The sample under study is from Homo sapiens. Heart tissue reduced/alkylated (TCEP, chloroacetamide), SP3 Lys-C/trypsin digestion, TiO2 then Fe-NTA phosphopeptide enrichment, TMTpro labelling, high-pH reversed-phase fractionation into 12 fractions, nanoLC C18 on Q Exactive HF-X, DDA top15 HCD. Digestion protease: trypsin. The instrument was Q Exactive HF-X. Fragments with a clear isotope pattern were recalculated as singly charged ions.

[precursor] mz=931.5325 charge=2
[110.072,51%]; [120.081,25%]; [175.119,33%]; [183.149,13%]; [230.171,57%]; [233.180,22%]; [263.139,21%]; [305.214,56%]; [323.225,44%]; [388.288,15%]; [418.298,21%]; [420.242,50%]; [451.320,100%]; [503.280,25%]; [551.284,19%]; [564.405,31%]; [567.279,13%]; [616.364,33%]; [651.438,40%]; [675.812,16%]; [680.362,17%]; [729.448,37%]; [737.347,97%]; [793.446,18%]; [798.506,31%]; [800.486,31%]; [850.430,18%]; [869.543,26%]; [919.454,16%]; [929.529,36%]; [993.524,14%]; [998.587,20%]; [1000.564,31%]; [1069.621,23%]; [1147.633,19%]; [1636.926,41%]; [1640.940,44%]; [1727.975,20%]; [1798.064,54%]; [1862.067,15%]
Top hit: [TMTpro]-DM[Oxidation]LLAEAFSLK[TMTpro]
Match confidence: near certain
Close rivals: none found
Molecular formula: C72[13C]14H142N14[15N]4O24S
Precursor error: -0.6 ppm
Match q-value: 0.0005
Neutral mass: 1861.050 Da
Stretches of unproven order: none
Fragment assignments: 451.320 = y_1+, 564.405 = y_2+, 651.438 = y_3+, 798.506 = y_4+, 869.543 = y_5+, 998.587 = y_6+, 1069.621 = y_7+, 420.242 = b_1+, 567.279 = b_2+, 680.362 = b_3+, 793.446 = b_4+, 993.524 = b_6+, 503.280 = b_2-CH4SO+, 616.364 = b_3-CH4SO+, 729.448 = b_4-CH4SO+, 800.486 = b_5-CH4SO+, 929.529 = b_6-CH4SO+, 1000.564 = b_7-CH4SO+, 1147.633 = b_8-CH4SO+, 1862.067 = parent+, 120.081 = imm. F, 305.214 = cleaved tag